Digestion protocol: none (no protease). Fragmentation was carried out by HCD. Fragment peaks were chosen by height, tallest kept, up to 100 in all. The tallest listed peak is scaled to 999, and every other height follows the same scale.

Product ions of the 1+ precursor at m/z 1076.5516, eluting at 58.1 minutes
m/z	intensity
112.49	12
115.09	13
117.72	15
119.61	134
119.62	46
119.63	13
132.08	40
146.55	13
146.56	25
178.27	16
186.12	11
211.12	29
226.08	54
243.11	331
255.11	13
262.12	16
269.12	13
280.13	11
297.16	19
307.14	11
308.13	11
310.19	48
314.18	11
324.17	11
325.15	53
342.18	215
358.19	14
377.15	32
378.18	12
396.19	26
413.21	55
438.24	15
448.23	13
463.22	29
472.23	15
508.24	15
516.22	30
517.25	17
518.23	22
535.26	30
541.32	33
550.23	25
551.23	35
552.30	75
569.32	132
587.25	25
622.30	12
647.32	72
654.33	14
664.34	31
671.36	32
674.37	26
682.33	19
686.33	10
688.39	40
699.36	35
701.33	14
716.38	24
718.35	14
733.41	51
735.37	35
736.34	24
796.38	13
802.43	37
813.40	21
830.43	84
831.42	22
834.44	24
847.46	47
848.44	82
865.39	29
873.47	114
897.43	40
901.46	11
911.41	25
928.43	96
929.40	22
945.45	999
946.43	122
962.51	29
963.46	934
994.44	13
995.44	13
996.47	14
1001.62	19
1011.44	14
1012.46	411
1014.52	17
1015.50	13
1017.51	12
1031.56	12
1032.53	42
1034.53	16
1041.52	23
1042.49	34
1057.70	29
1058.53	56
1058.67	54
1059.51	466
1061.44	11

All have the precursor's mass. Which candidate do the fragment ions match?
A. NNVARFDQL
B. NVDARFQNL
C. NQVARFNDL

It is C, NQVARFNDL. Ion types: b and y; matched: 2 for A, 3 for B and 12 for C.

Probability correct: 99%
Peak identities:
243.11 b2
262.12 int. FN
314.18 a3
342.18 b3
377.15 int. FND
396.19 b4-NH3
413.21 b4
508.24 y4
541.32 a5
552.30 b5-NH3
569.32 b5
647.32 y5-NH3
664.34 y5
688.39 a6
699.36 b6-NH3
716.38 b6
718.35 y6-NH3
735.37 y6
802.43 a7
813.40 b7-NH3
830.43 b7
834.44 y7
928.43 b8-NH3
945.45 b8
962.51 y8
1058.53 precursor-H2O
1059.51 precursor-NH3